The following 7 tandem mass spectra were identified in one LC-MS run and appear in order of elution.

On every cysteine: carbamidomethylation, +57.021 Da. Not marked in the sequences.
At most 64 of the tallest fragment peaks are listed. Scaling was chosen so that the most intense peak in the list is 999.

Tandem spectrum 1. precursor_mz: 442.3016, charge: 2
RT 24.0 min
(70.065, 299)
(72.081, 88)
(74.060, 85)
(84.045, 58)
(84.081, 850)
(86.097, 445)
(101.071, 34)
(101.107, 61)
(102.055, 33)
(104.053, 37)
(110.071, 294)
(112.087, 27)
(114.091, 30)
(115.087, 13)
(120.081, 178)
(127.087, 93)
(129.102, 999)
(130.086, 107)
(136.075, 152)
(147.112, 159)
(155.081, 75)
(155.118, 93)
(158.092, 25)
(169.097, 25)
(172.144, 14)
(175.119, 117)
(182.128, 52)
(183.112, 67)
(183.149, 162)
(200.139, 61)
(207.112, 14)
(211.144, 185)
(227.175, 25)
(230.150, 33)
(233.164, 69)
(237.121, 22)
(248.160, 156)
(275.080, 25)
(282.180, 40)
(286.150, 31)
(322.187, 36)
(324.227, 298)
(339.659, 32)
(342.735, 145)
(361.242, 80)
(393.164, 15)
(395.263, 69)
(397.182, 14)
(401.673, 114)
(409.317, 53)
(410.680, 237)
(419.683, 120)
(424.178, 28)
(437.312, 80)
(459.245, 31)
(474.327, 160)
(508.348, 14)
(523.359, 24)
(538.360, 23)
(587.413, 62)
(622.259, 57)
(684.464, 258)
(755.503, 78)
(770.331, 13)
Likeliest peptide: KAPILITK - high, 99%
Chemical formula: C42H78N10O10 | Matched intensity: 64% | Bond coverage: 7 of 7 | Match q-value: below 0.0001 | Precursor neutral mass: 882.589 Da | Order not shown by the fragments: none
Marked peaks: 147.112 (y1+) | 248.160 (y2+) | 361.242 (y3+) | 474.327 (y4+) | 587.413 (y5+) | 684.464 (y6+) | 342.735 (y6++) | 755.503 (y7+) | 200.139 (b2+) | 523.359 (b5+) | 129.102 (y1-H2O+) | 130.086 (y1-NH3+) | 230.150 (y2-H2O+) | 182.128 (b2-H2O+) | 183.112 (b2-NH3+) | 101.107 (a1+) | 172.144 (a2+) | 282.180 (int. API) | 324.227 (int. PIL) | 395.263 (int. APIL) | 437.312 (int. PILI) | 538.360 (int. PILIT) | 70.065 (immonium P) | 74.060 (immonium T) | 84.081 (immonium K-NH3) | 86.097 (immonium L/I)

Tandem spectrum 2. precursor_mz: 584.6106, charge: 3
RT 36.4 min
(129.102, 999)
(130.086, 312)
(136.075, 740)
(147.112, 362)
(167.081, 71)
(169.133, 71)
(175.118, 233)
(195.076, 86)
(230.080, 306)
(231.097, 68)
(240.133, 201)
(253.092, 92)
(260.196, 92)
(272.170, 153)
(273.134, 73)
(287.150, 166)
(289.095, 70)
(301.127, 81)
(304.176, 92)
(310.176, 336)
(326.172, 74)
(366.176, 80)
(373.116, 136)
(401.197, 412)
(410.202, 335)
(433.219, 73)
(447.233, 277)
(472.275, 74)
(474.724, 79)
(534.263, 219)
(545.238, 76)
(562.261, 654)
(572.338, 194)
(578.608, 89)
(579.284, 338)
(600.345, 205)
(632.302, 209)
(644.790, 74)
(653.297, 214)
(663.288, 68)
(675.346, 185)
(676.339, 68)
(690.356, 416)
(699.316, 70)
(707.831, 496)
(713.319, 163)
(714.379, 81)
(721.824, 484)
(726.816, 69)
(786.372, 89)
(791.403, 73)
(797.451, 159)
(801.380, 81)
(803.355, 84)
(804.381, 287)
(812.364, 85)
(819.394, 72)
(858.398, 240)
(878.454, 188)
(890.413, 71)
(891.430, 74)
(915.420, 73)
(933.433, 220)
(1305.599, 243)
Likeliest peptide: FREEKEEELDHYK - high, 99%
Chemical formula: C77H114N20O27 | Matched intensity: 66% | Bond coverage: 10 of 12 | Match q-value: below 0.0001 | Precursor neutral mass: 1750.810 Da | Order not shown by the fragments: F1-R2, L9-D10
Marked peaks: 147.112 (y1+) | 310.176 (y2+) | 447.233 (y3+) | 675.346 (y5+) | 804.381 (y6+) | 933.433 (y7+) | 304.176 (b2+) | 433.219 (b3+) | 562.261 (b4+) | 690.356 (b5+) | 819.394 (b6+) | 410.202 (b6++) | 474.724 (b7++) | 1305.599 (b10+) | 653.297 (b10++) | 721.824 (b11++) | 803.355 (b12++) | 129.102 (y1-H2O+) | 130.086 (y1-NH3+) | 786.372 (y6-H2O+) | 915.420 (y7-H2O+) | 287.150 (b2-NH3+) | 545.238 (b4-NH3+) | 801.380 (b6-H2O+) | 401.197 (b6-H2O++) | 644.790 (b10-NH3++) | 713.319 (b11-NH3++) | 534.263 (a4+) | 791.403 (a6+) | 578.608 (prec-H2O+++) | 253.092 (int. DH) | 273.134 (int. HY-CO) | 301.127 (int. HY) | 366.176 (int. LDH) | 136.075 (immonium Y)

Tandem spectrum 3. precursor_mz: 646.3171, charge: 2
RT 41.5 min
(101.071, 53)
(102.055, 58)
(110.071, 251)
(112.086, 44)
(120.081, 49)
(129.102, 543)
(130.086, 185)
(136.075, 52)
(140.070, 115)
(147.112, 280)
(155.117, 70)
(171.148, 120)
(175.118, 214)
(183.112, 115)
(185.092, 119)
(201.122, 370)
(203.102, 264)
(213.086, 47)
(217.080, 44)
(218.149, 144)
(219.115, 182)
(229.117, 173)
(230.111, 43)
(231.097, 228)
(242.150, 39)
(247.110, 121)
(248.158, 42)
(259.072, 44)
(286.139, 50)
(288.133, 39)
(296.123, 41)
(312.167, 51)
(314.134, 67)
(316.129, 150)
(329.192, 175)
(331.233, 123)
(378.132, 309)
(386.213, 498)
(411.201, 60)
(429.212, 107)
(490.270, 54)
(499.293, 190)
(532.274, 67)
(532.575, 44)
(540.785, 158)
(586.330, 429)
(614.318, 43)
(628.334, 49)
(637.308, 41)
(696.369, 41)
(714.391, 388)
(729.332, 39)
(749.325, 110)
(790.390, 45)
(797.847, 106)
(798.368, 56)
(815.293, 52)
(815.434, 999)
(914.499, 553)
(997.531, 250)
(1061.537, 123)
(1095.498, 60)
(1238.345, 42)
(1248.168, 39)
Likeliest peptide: TEM(+15.99)VTQSLGPGR - high, 99%
Chemical formula: C52H90N16O20S | Matched intensity: 58% | Bond coverage: 9 of 11 | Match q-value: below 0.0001 | Precursor neutral mass: 1290.620 Da | Order not shown by the fragments: T1-E2, P10-G11
Marked peaks: 175.118 (y1+) | 329.192 (y3+) | 386.213 (y4+) | 499.293 (y5+) | 586.330 (y6+) | 714.391 (y7+) | 815.434 (y8+) | 914.499 (y9+) | 1061.537 (y10+) | 231.097 (b2+) | 378.132 (b3+) | 312.167 (y3-NH3+) | 213.086 (b2-H2O+) | 314.134 (b3-CH4SO+) | 203.102 (a2+) | 614.318 (prec-CH4SO++) | 637.308 (prec-H2O++) | 183.112 (int. VT-H2O) | 201.122 (int. VT) | 219.115 (int. M(+15.99)V-CO) | 230.111 (int. TQ) | 247.110 (int. M(+15.99)V) | 101.071 (immonium Q) | 102.055 (immonium E) | 112.086 (immonium R-NH3)

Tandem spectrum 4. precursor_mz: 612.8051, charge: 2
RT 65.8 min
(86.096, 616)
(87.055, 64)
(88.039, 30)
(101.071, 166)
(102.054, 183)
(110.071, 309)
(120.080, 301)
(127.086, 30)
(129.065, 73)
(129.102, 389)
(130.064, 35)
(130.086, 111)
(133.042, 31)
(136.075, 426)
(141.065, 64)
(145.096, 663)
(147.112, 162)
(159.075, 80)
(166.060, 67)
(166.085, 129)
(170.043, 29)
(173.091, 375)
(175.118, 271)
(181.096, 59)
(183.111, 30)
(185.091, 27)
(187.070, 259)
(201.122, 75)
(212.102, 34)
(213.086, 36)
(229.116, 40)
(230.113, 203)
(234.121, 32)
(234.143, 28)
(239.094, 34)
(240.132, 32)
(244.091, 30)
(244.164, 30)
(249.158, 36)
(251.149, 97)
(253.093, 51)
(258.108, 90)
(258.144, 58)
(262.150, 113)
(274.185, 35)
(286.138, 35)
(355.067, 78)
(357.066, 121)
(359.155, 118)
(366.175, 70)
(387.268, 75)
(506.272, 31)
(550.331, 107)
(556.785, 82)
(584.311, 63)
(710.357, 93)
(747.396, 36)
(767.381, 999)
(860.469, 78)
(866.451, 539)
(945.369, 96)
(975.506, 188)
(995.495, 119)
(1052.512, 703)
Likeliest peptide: TAGEVGCYLVR - high, 99%
Chemical formula: C52H85N15O17S | Matched intensity: 66% | Bond coverage: 9 of 10 | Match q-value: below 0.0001 | Precursor neutral mass: 1223.596 Da | Order not shown by the fragments: T1-A2
Marked peaks: 175.118 (y1+) | 274.185 (y2+) | 387.268 (y3+) | 550.331 (y4+) | 710.357 (y5+) | 767.381 (y6+) | 866.451 (y7+) | 995.495 (y8+) | 1052.512 (y9+) | 173.091 (b2+) | 230.113 (b3+) | 359.155 (b4+) | 212.102 (b3-H2O+) | 145.096 (a2+) | 101.071 (int. AG-CO) | 129.065 (int. AG) | 159.075 (int. GE-CO) | 187.070 (int. GE) | 201.122 (int. EV-CO) | 229.116 (int. EV) | 258.108 (int. AGE) | 286.138 (int. GEV) | 86.096 (immonium L/I) | 102.054 (immonium E) | 133.042 (immonium C(cam)) | 136.075 (immonium Y)

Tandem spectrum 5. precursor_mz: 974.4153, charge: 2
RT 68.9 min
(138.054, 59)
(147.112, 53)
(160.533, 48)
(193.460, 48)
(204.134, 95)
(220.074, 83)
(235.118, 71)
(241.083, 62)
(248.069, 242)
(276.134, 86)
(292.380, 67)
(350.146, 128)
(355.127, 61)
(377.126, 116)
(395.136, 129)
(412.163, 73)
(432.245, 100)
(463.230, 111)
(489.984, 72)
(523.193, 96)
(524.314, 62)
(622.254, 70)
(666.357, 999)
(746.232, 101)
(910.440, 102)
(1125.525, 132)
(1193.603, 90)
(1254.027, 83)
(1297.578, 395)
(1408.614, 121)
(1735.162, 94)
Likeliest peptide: CSFQQGDACDLPHDIGK - high, 99%
Chemical formula: C80H122N24O29S2 | Matched intensity: 73% | Bond coverage: 9 of 16 | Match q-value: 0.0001 | Precursor neutral mass: 1946.816 Da | Order not shown by the fragments: C1-S2, G6-D7, A8-L11, P12-H13, D14-I15
Marked peaks: 147.112 (y1+) | 204.134 (y2+) | 432.245 (y4+) | 666.357 (y6+) | 1125.525 (y10+) | 1297.578 (y12+) | 248.069 (b2+) | 395.136 (b3+) | 523.193 (b4+) | 1408.614 (y13-NH3+) | 377.126 (b3-H2O+) | 220.074 (a2+) | 235.118 (int. PH) | 276.134 (int. FQ) | 350.146 (int. PHD) | 463.230 (int. DLPH)

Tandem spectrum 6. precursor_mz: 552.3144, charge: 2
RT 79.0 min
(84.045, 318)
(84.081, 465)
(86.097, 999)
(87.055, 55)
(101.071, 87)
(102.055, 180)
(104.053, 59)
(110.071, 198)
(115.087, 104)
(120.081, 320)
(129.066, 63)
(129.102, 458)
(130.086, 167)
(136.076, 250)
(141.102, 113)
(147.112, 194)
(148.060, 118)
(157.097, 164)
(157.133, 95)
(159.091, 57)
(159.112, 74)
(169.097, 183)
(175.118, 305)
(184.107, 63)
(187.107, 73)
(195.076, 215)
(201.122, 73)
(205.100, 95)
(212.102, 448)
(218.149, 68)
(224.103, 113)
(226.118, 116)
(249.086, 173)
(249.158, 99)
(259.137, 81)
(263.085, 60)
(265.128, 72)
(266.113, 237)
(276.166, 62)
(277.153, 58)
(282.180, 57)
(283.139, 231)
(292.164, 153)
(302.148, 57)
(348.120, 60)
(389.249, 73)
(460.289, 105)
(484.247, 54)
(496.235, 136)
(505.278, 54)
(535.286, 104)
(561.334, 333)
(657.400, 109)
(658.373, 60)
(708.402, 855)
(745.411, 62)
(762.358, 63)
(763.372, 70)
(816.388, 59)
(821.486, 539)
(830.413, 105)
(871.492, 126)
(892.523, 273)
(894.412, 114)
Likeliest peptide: NPAIFTAITR - high, 99%
Chemical formula: C50H82N14O14 | Matched intensity: 51% | Bond coverage: 8 of 9 | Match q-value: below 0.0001 | Precursor neutral mass: 1102.614 Da | Order not shown by the fragments: N1-P2
Marked peaks: 175.118 (y1+) | 276.166 (y2+) | 389.249 (y3+) | 460.289 (y4+) | 561.334 (y5+) | 708.402 (y6+) | 821.486 (y7+) | 892.523 (y8+) | 212.102 (b2+) | 283.139 (b3+) | 259.137 (y2-NH3+) | 195.076 (b2-NH3+) | 265.128 (b3-H2O+) | 266.113 (b3-NH3+) | 87.055 (a1+) | 184.107 (a2+) | 141.102 (int. PA-CO) | 169.097 (int. PA) | 282.180 (int. PAI) | 86.097 (immonium L/I) | 120.081 (immonium F)

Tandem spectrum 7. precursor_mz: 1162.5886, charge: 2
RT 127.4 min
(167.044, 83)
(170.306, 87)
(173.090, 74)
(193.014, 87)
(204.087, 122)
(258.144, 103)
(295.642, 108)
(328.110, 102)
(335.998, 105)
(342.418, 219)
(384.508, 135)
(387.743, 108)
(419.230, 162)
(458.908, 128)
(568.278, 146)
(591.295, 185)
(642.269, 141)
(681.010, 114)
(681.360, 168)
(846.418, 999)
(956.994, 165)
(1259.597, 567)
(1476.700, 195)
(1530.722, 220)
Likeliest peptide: YVAAYLLASLGGNANPSASDLEK - fairly high, 90%
Chemical formula: C103H162N26O35 | Matched intensity: 56% | Bond coverage: 6 of 22 | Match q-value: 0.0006 | Precursor neutral mass: 2323.163 Da | Order not shown by the fragments: Y1-Y5, A8-L10, G11-N15, P16-A18, S19-K23
Marked peaks: 591.295 (y5+) | 846.418 (y8+) | 1259.597 (y13+) | 1530.722 (y16+) | 568.278 (b5+) | 681.360 (b6+) | 258.144 (y2-H2O+) | 419.230 (int. AAYL)

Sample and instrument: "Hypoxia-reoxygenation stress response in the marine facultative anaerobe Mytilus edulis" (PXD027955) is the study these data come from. Sample: Mytilus edulis. Conditions of this sample: material: digestive gland mitochondria; extract: phosphoprotein enrichment; treatment: normoxic control. The protease here was trypsin. The measurements were made on Q Exactive.